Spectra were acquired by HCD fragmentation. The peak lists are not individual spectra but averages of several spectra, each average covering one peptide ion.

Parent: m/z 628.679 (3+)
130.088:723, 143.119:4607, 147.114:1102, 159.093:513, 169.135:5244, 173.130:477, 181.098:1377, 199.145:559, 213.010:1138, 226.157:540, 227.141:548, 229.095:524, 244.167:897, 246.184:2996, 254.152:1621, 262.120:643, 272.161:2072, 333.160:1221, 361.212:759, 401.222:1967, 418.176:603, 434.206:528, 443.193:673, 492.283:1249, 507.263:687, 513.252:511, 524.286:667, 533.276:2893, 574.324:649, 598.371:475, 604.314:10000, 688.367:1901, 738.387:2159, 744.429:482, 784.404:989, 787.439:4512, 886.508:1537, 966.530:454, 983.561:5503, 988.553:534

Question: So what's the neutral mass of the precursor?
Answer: Applying (m/z − 1.00728) × 3 yields 1883.015 Da.

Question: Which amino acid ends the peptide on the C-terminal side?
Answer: Lysine, K.

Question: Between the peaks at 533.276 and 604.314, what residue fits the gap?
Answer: The residue mass of alanine (A) is 71.037, which matches the gap of 71.038.

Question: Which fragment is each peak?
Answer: 147.114 is y1 +K, 246.184 is y2 +V, 361.212 is y3 +D, 574.324 is y5 +NV, 688.367 is y6 +N, 787.439 is y7 +V, 886.508 is y8 +V, 983.561 is y9 +P, 492.283 is y9^2+, 272.161 is b2 +IT[Carbamidomethyl], 533.276 is b4 +FN, 604.314 is b5 +A, 130.088 is y1-NH3, 966.530 is y9-NH3, 254.152 is b2-H2O, 401.222 is b3-H2O, 784.404 is b7-H2O, 244.167 is a2, 199.145 is internal-VV, 229.095 is internal-NN, 262.120 is internal-FN, 333.160 is internal-FNA, 443.193 is internal-NNVD, 524.286 is internal-PVVNN

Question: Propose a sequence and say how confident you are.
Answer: IT[Carbamidomethyl]FNAPTVPVVNNVDVK (99%)

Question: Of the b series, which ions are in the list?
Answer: b2, b4 and b5.

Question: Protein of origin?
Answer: Malonyl CoA-acyl carrier protein transacylase (fabD, P0AAI9), residues 219 to 235.

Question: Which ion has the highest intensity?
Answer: The signal at m/z 604.314 corresponds to b5, namely the first 5 residues (ITFNA), charge 1+.

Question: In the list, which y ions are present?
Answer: y1, y2, y3, y5, y6, y7, y8 and y9.